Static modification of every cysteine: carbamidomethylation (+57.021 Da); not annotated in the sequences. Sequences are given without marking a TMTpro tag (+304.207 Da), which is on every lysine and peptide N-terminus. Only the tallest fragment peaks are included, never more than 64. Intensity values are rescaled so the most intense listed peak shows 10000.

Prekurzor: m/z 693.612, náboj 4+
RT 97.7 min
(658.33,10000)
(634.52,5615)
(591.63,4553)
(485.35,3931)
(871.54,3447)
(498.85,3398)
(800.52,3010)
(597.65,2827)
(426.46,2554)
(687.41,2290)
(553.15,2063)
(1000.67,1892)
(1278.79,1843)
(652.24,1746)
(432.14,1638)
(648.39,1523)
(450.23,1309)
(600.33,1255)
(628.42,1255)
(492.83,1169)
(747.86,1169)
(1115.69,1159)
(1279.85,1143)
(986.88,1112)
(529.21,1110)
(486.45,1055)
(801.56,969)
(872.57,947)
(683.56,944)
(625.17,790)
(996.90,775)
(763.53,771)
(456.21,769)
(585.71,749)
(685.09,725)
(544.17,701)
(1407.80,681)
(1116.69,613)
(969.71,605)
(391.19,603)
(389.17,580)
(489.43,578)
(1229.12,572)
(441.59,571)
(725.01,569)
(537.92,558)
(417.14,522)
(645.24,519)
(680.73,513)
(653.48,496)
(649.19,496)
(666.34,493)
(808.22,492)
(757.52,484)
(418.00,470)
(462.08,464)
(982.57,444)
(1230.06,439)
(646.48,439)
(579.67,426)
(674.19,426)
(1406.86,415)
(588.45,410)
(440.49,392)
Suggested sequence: KAFTHTAQYDEAISDYFR - 0.99
Modified residues: only the fixed ones; Elemental formula: C114[13C]14H189N27[15N]4O37; Calculated monoisotopic mass: 2770.4212 Da; Explained intensity: 63%; Bonds covered: 12 of 17; Species: Homo sapiens; Measured neutral mass: 2770.419 Da
Marked peaks:
(658.33,10000) b12^3
(634.52,5615) b11^3
(591.63,4553) b10^3
(485.35,3931) y3
(871.54,3447) y7
(498.85,3398) ?
(800.52,3010) y6
(597.65,2827) b5^2
(426.46,2554) ?
(687.41,2290) y5
(553.15,2063) b9^3
(1000.67,1892) y8
(1278.79,1843) y10
(652.24,1746) ?
(432.14,1638) ?
(648.39,1523) b6^2
(450.23,1309) ?
(600.33,1255) y4
(628.42,1255) ?
(492.83,1169) ?
(747.86,1169) b8^2
(1115.69,1159) y9
(1279.85,1143) y10 13C
(986.88,1112) b12^2
(529.21,1110) b4^2
(486.45,1055) y3 13C
(801.56,969) y6 13C
(872.57,947) y7 13C
(683.56,944) b7^2
(625.17,790) ?
(996.90,775) ?
(763.53,771) ?
(456.21,769) ?
(585.71,749) ?
(685.09,725) ?
(544.17,701) ?
(1407.80,681) ?
(1116.69,613) y9 13C
(969.71,605) ?
(391.19,603) ?
(389.17,580) ?
(489.43,578) ?
(1229.12,572) ?
(441.59,571) ?
(725.01,569) ?
(537.92,558) ?
(417.14,522) ?
(645.24,519) ?
(680.73,513) ?
(653.48,496) ?
(649.19,496) ?
(666.34,493) ?
(808.22,492) ?
(757.52,484) ?
(418.00,470) ?
(462.08,464) ?
(982.57,444) ?
(1230.06,439) ?
(646.48,439) ?
(579.67,426) ?
(674.19,426) ?
(1406.86,415) y11
(588.45,410) ?
(440.49,392) ?

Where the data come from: The sample is from Homo sapiens. The sample: strain: HEK293T; material: cell lysate, soluble fraction after heating; treatment: thermal gradient 42-62 °C (PISA). Proteins were cut into peptides with trypsin. Peptides were fragmented with CID and the spectra were recorded on Orbitrap Eclipse. Fragment masses are of low resolution, good to about 0.5 m/z.